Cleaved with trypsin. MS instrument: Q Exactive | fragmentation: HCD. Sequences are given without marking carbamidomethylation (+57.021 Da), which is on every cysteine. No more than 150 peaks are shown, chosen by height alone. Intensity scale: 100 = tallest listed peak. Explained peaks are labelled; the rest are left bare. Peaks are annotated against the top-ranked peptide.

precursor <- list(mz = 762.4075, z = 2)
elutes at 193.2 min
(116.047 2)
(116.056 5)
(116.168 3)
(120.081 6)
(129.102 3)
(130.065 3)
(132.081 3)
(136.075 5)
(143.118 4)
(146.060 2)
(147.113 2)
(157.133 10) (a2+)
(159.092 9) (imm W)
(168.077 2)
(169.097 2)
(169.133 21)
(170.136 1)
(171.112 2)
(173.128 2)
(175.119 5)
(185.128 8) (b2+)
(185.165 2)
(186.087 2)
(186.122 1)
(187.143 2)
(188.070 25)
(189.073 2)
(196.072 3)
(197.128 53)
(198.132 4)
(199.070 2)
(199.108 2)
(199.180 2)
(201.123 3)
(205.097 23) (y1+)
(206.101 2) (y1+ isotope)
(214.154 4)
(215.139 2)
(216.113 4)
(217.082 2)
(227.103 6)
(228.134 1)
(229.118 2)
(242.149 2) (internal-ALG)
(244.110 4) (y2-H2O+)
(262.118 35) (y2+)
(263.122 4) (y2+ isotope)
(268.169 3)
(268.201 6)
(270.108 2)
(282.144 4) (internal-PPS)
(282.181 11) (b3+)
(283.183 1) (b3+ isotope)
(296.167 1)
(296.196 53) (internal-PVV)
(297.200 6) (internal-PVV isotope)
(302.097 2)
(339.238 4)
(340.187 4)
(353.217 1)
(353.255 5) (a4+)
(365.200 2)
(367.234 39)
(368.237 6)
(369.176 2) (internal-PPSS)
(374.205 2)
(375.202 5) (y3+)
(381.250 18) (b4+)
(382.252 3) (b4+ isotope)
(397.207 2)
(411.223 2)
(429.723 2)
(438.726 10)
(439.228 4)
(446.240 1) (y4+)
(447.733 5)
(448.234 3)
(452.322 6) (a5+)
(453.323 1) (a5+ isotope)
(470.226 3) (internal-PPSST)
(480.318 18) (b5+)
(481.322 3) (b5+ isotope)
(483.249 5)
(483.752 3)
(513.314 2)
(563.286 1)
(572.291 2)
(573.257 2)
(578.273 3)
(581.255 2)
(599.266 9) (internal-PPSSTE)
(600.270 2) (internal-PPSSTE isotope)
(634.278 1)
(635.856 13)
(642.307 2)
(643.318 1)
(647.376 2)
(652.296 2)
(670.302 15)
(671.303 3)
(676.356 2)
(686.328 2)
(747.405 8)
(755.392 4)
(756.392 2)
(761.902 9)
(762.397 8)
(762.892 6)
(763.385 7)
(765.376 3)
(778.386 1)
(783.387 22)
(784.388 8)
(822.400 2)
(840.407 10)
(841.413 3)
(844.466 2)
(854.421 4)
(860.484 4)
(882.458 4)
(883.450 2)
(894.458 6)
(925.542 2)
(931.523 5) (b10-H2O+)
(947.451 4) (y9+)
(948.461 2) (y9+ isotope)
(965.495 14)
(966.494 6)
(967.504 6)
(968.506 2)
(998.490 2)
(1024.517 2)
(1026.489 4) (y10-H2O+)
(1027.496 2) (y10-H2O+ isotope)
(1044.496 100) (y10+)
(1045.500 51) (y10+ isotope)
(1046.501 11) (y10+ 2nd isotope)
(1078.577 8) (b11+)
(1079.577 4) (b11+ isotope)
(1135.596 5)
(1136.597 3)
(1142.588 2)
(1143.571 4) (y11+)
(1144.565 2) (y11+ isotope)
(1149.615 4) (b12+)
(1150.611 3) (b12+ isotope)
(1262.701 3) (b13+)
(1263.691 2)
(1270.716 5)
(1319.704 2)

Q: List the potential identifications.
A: AIPVVPPSSTEALGW, 99%

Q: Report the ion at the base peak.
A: The ion at m/z 1044.496 is y10+, corresponding to the last 10 residues (PPSSTEALGW), charge 1+.